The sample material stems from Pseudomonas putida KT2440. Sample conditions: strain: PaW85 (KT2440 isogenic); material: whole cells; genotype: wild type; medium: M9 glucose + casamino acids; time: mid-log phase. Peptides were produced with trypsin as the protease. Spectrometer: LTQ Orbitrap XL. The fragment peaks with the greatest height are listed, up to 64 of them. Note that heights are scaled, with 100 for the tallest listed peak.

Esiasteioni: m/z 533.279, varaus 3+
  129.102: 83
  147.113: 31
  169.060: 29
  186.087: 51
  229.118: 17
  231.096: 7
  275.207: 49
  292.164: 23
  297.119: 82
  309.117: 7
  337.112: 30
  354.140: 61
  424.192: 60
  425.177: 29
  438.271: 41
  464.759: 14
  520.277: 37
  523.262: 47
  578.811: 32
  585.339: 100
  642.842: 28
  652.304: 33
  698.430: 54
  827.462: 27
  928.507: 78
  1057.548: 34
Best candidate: QGQGAVETEIFYKK [50%]; alternatively QGQGAVETELFYKK [50%]
Precursor neutral mass: 1596.815 Da
Marked peaks, assuming the first: 129.10 [y1-18]; 147.11 [y1]; 169.06 [b2-17]; 186.09 [b2]; 229.12 [internal VE]; 231.10 [internal ET]; 275.21 [y2]; 292.16 [internal YK]; 297.12 [b3-17]; 354.14 [b4-17]; 424.19 [b5-18]; 425.18 [b5-17]; 438.27 [y3]; 464.76 [y7^2]; 520.28 [y8-18^2]; 523.26 [b6-18]; 578.81 [y9^2]; 585.34 [y4]; 642.84 [y11^2]; 652.30 [b7-18]; 698.43 [y5]; 827.46 [y6]; 928.51 [y7]; 1057.55 [y8]